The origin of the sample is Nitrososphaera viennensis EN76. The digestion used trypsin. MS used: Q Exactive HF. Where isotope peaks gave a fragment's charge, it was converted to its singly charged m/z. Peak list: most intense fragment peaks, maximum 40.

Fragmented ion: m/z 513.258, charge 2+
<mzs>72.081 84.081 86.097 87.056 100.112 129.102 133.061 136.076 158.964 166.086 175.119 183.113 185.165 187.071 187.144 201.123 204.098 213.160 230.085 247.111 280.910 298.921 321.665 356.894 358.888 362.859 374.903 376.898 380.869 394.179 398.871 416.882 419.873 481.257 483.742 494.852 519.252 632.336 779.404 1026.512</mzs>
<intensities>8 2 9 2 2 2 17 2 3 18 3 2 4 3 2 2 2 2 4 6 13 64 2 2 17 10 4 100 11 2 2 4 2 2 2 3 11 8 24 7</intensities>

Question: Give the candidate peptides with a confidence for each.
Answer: VM[Oxidation]FIGTGER
Assignment confidence: 99%

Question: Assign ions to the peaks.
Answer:
| m/z | ion |
|---|---|
| 72.081 | immonium V |
| 86.097 | immonium L/I |
| 175.119 | y1 |
| 183.113 | b2-CH4SO |
| 247.111 | b2 |
| 394.179 | b3 |
| 481.257 | parent-CH4SO++ |
| 519.252 | y5 |
| 632.336 | y6 |
| 779.404 | y7 |